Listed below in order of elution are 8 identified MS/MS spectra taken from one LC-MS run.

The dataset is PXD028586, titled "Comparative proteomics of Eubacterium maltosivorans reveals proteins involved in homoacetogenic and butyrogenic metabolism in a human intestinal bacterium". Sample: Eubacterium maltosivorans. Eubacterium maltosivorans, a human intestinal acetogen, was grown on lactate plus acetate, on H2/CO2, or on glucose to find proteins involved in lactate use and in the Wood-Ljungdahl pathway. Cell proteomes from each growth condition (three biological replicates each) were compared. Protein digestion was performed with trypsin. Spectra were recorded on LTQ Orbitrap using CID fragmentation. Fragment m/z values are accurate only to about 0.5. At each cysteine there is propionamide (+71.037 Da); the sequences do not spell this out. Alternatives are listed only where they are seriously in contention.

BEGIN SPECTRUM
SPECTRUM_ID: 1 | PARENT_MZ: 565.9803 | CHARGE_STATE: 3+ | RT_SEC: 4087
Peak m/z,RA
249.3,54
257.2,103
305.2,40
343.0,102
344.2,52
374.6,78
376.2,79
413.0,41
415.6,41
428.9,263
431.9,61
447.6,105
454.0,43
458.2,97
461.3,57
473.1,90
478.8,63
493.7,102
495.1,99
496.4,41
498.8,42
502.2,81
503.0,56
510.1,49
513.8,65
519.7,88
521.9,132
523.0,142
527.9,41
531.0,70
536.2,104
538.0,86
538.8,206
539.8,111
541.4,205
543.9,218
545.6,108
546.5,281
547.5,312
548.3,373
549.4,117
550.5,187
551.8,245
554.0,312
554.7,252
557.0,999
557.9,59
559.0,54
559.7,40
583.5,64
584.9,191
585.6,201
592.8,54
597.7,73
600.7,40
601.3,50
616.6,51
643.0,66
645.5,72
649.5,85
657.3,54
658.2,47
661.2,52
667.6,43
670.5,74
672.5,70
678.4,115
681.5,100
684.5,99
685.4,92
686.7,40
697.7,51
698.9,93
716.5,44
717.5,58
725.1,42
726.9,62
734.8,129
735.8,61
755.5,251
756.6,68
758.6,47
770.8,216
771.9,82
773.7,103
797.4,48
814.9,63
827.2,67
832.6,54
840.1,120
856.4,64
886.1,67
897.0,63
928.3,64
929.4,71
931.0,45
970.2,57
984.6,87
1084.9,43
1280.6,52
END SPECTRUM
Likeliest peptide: EAVVLASGLPASPGAATGK
Assignment confidence: very high, 99%
Explained intensity: 20% | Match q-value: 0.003 | From protein: Pyruvate, phosphate dikinase (CPZ25_001755, A0A4V1GLK3) | Taxon: Eubacterium maltosivorans
Fragment ions: 305.2 is y3 | 376.2 is y4 | 428.9 is y10++ | 513.8 is y12++ | 548.3 is b12++ | 557.0 is y13++ | 592.8 is y14++ | 601.3 is y7 | 649.5 is y15++ | 698.9 is y16++ | 856.4 is y10

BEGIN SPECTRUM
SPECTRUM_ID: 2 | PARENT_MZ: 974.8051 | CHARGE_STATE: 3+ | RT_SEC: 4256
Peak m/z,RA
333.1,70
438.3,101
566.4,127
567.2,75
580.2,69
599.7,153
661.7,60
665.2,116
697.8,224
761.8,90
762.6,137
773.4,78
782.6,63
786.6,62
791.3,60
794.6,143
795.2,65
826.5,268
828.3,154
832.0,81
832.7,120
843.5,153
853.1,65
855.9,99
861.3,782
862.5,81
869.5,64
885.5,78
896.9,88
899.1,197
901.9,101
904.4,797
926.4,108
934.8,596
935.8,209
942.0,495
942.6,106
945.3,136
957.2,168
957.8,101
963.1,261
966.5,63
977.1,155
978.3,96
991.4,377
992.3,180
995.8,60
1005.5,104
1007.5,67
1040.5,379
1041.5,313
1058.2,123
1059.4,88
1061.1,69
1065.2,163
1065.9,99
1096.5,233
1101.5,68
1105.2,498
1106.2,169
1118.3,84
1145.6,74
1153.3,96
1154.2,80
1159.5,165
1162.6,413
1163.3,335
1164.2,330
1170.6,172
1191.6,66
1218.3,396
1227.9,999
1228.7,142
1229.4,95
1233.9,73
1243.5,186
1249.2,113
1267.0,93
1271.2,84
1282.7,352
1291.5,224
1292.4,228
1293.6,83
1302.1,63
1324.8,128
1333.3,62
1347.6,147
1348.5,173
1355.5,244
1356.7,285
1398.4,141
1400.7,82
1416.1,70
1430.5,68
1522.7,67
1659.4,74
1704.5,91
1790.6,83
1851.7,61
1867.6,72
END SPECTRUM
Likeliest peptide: VLEKEDEVLSEEEQERADEVQYGAK
Assignment confidence: very high, 99%
Explained intensity: 43% | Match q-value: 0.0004 | From protein: Uncharacterized protein (CPZ25_013940, A0A4P9CC11) | Taxon: Eubacterium maltosivorans
Fragment ions: 333.1 is y6++ | 438.3 is y4 | 566.4 is y5 | 665.2 is y6 | 697.8 is y12++ | 761.8 is y13++ | 786.6 is b20+++ | 794.6 is y7 | 826.5 is y14++ | 843.5 is b7 | 861.3 is y22+++ | 904.4 is y23+++ | 934.8 is y16++ | 942.0 is y24+++ | 942.6 is b8 | 963.1 is b16-H2O++ | 991.4 is y17++ | 1007.5 is b17++ | 1040.5 is y18++ | 1065.2 is b18++ | 1105.2 is y19++ | 1162.6 is y20++ | 1243.5 is b21++ or a11 | 1291.5 is y22++ | 1324.8 is b22++ | 1355.5 is y23++ | 1400.7 is b12 | 1522.7 is y13 | 1867.6 is y16

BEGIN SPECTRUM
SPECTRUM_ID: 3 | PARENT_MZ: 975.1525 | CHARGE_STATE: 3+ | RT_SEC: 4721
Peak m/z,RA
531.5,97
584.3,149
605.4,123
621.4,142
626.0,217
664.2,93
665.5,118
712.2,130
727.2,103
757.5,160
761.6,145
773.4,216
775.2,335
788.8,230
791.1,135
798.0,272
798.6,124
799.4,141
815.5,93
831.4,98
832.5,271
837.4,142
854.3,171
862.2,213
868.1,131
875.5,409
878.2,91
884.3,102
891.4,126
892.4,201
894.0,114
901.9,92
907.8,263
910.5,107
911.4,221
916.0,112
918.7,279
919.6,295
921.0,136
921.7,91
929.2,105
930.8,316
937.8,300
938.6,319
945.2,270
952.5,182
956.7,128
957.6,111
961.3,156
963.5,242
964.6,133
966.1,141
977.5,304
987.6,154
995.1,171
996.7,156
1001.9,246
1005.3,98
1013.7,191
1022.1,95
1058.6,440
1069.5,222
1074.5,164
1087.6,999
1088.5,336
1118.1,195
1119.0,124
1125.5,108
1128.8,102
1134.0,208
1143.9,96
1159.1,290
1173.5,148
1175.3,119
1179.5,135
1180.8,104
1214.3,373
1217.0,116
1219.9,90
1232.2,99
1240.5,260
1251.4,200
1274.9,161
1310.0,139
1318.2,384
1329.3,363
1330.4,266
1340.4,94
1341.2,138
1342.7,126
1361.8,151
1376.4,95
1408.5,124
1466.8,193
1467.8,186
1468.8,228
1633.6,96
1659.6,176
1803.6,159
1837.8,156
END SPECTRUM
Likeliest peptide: IMAETLEKNAIDKSEYPQTTELENR
Assignment confidence: very high, 99%
Explained intensity: 22% | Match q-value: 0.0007 | From protein: Glutamate decarboxylase (CPZ25_017700, A0A4P9CDW7) | Taxon: Eubacterium maltosivorans
Fragment ions: 665.5 is b12++ | 798.0 is y13++ | 837.4 is b15++ | 862.2 is y7 | 937.8 is y24+++ | 1069.5 is y9-H2O | 1087.6 is y9 | 1088.5 is y9 M+1 | 1214.3 is b11 | 1318.2 is b23++ | 1329.3 is b12 | 1330.4 is b12 M+1 | 1340.4 is y23++

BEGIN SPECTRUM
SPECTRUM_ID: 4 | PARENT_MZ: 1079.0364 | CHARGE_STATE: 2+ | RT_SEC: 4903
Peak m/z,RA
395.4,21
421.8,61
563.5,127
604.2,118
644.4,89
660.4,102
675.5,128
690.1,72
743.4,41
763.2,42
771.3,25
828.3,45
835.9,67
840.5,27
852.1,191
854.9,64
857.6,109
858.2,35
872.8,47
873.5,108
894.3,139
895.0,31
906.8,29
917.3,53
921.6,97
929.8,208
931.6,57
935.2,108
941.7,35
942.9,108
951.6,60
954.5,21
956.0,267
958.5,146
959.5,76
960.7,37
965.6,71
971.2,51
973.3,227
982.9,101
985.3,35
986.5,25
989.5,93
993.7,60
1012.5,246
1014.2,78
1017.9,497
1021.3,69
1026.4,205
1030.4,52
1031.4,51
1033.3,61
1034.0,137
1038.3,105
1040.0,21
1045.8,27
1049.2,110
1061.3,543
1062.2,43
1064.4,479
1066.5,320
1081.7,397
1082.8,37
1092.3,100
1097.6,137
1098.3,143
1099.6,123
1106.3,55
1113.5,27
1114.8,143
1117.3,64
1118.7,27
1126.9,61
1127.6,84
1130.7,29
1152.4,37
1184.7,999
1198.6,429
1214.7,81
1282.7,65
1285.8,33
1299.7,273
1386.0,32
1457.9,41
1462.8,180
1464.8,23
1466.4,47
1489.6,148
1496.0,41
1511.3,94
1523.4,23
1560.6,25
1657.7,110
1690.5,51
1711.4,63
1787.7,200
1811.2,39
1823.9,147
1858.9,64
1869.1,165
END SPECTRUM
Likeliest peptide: ANIAPIDYDPGASEVNQINR
Assignment confidence: very high, 99%
Explained intensity: 30% | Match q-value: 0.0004 | From protein: 2-hydroxyglutaryl-CoA dehydratase (CPZ25_003190, A0A4P9C6Y8) | Taxon: Eubacterium maltosivorans
Fragment ions: 563.5 is b6-NH3 | 644.4 is y5 | 743.4 is y6 | 840.5 is b8-H2O | 973.3 is b9 | 1012.5 is y9-H2O | 1030.4 is y9 | 1099.6 is a11 | 1127.6 is b11 | 1184.7 is y11 | 1198.6 is b12 | 1282.7 is y12-NH3 | 1285.8 is b13 | 1299.7 is y12 | 1462.8 is y13 | 1787.7 is y16 | 1858.9 is y17 | 1869.1 is b18

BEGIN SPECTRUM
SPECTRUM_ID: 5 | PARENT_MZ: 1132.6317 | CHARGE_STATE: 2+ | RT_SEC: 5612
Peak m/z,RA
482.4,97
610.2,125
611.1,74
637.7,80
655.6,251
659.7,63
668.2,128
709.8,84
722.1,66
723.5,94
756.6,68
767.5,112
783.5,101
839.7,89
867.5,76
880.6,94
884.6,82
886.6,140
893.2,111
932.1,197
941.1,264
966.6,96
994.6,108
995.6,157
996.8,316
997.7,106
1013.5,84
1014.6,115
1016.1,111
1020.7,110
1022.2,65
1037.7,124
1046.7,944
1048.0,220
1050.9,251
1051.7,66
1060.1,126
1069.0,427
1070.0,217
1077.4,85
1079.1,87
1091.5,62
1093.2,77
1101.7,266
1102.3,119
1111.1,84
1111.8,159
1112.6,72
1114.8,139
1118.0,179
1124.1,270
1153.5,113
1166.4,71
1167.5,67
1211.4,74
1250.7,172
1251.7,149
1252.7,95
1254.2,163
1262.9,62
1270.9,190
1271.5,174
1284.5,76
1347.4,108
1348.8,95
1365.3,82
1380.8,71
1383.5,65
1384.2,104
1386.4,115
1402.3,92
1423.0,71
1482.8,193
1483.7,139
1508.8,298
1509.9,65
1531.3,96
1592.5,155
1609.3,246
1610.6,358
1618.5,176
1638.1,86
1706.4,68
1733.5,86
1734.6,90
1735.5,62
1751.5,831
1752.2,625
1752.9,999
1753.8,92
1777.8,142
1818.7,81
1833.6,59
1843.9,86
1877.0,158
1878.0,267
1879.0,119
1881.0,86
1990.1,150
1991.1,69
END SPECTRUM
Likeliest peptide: GDVLKPGDVIGTVQETPAVLQK
Assignment confidence: very high, 98%
Explained intensity: 23% | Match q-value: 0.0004 | From protein: V-type ATP synthase alpha chain (atpA, A0A4P9CF48) | Taxon: Eubacterium maltosivorans
Fragment ions: 655.6 is y6 | 756.6 is y7 | 966.6 is a10 | 994.6 is b10 | 995.6 is y9-H2O or b20++ | 1013.5 is y9 | 1046.7 is y20++ | 1270.9 is y12 | 1482.8 is y14 | 1483.7 is y14 M+1 | 1508.8 is b15 | 1509.9 is b15 M+1 | 1752.2 is y17 | 1877.0 is b19 | 1990.1 is b20 | 1991.1 is b20 M+1

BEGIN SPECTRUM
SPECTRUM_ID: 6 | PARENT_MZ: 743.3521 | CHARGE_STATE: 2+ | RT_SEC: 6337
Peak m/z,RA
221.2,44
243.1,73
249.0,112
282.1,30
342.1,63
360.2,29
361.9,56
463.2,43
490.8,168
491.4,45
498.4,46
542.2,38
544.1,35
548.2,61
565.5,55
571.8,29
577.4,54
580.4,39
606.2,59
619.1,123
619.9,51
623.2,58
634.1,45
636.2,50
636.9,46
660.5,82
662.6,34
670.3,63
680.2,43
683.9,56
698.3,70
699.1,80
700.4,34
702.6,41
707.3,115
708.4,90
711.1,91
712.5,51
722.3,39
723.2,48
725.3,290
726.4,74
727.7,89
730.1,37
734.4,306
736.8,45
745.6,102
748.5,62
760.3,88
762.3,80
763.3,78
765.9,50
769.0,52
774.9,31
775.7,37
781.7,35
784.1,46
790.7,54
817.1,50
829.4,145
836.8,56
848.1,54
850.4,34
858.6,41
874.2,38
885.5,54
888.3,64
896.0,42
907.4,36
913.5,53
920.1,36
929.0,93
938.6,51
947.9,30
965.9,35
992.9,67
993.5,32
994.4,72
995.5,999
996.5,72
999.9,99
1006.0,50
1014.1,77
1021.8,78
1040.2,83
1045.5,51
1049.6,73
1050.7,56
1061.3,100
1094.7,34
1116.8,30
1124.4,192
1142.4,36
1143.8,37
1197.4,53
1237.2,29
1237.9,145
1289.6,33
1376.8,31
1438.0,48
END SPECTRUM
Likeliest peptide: TFIEPDFAEFNR
Assignment confidence: very high, 99%
Explained intensity: 28% | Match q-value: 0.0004 | From protein: 2,3-bisphosphoglycerate-independent phosphoglycerate mutase (gpmI, A0A4P9CB31) | Taxon: Eubacterium maltosivorans
Fragment ions: 249.0 is b2 | 463.2 is a4 | 548.2 is y4-NH3 | 619.1 is y5-NH3 or y10++ | 636.2 is y5 | 734.4 is precursor-H2O++ | 850.4 is b7 | 995.5 is y8 | 996.5 is y8 M+1 | 1124.4 is y9 | 1197.4 is b10

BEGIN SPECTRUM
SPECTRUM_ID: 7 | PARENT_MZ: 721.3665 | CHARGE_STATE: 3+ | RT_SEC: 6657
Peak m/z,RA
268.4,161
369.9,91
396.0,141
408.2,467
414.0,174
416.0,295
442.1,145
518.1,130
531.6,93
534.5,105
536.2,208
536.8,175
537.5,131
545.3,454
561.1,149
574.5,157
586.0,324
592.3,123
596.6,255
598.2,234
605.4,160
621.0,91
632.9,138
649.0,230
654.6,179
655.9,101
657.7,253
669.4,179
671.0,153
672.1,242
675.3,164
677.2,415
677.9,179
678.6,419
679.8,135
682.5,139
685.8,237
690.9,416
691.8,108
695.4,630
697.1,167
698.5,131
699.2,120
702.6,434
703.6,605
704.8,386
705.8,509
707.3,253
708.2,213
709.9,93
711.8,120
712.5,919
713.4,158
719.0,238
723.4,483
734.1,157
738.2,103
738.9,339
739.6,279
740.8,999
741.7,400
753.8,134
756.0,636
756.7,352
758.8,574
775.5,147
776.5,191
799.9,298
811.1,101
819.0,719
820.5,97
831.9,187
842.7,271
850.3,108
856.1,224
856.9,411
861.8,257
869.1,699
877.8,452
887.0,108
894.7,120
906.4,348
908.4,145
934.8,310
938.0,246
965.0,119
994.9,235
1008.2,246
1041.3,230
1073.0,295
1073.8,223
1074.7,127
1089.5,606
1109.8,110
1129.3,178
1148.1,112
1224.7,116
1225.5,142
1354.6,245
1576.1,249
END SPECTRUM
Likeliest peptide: LLQENFDNVPLALDTANM(+15.99)K
Assignment confidence: high, 90%
Explained intensity: 19% | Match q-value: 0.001 | From protein: Carbon monoxide dehydrogenase (CPZ25_018700, A0A4P9CCA5) | Taxon: Eubacterium maltosivorans
Fragment ions: 408.2 is y3 | 545.3 is y10++ | 586.0 is b10++ | 598.2 is b5 | 677.9 is b12++ | 695.4 is y6 | 842.7 is b15++ | 869.1 is b16-H2O++ | 877.8 is b16++ | 934.8 is b17++ | 1089.5 is y10 | 1354.6 is b12

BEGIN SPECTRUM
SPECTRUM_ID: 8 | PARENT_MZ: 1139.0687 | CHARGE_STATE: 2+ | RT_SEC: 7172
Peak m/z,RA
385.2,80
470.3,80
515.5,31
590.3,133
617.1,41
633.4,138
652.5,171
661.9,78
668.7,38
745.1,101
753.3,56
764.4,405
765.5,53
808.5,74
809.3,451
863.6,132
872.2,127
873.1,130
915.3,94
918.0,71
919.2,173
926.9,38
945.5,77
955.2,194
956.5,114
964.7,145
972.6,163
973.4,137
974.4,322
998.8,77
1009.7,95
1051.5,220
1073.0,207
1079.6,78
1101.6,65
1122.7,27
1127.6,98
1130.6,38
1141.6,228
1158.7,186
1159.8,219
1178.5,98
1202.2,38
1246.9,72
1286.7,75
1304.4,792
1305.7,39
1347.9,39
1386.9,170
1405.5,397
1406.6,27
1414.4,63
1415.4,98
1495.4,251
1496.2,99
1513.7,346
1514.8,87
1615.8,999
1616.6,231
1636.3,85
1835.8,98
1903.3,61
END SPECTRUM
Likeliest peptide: FFFGYPITPQSEVPEYLSR
Assignment confidence: high, 90%
Explained intensity: 46% | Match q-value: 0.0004 | From protein: 3-methyl-2-oxobutanoate dehydrogenase subunit VorB (CPZ25_019420, A0A4P9CEP2) | Taxon: Eubacterium maltosivorans
Fragment ions: 764.4 is y6 | 765.5 is y6 M+1 | 808.5 is y14++ | 863.6 is y7 | 872.2 is b7 | 945.5 is a8 | 974.4 is y8-H2O | 1079.6 is y9 | 1286.7 is y11-H2O | 1304.4 is y11 | 1405.5 is y12 | 1406.6 is y12 M+1 | 1414.4 is b12 | 1513.7 is b13 | 1514.8 is b13 M+1 | 1615.8 is y14 | 1616.6 is y14 M+1 | 1835.8 is y16